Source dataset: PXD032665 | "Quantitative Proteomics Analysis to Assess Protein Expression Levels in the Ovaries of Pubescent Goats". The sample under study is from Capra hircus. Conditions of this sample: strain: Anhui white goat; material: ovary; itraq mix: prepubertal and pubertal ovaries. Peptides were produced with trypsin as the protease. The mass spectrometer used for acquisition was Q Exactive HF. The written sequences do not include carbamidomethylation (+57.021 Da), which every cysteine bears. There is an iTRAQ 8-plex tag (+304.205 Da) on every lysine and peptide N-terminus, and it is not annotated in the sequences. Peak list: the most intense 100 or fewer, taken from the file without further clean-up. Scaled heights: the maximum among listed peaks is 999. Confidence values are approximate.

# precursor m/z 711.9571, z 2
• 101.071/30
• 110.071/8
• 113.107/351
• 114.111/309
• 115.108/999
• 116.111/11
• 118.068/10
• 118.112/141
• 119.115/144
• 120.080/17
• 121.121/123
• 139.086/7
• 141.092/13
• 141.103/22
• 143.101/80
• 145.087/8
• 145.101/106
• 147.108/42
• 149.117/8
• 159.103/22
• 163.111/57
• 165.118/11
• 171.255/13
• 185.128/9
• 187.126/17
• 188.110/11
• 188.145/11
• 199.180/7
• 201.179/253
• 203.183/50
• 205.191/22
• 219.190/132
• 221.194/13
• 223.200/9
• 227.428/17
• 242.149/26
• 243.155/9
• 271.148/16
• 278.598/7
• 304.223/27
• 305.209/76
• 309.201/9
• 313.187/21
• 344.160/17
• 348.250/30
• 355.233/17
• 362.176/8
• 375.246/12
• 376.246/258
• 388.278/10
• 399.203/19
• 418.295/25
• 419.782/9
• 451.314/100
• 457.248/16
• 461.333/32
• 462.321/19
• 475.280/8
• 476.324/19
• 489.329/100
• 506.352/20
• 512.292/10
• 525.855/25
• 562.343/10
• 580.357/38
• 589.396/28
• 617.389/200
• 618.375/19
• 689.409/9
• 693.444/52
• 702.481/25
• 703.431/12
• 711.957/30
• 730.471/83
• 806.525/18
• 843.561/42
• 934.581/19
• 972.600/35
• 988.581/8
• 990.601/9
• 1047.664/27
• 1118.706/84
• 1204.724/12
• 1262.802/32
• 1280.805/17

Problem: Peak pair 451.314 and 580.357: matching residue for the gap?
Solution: The separation is 129.043, consistent with glutamate (E) at residue mass 129.043.

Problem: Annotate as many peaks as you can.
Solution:
ion	m/z
tag reporter	115.108
tag reporter	113.107
tag reporter	114.111
b(1)	376.246
b(3)	617.389
tag reporter	119.115
tag reporter	118.112
tag reporter	121.121
y(1)	451.314
b(2)	489.329
b(4)	730.471
cleaved tag	305.209
y(3)	693.444
b(5)	843.561
y(2)	580.357
b(6)	972.600
a(2)	461.333
imm Q	101.071
a(1)	348.250
p++	711.957
a(3)	589.396
y(6)	1047.664
a(4)	702.481
y(5)	934.581
y(4)	806.525
LQI internal	355.233
tag reporter	116.111
y(2)-H2O	562.343

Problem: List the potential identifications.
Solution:
1) ALQILEK - 99%

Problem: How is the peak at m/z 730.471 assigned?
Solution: m/z: 730.471 | Ion: b(4) | Description: the first 4 residues (ALQI), charge 1+

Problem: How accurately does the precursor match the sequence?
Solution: Calculation gives m/z 711.9606, hence an error of -5.0 ppm.

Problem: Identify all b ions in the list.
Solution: b1, b2, b3, b4, b5 and b6.

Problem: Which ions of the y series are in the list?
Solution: y1, y2, y3, y4, y5 and y6.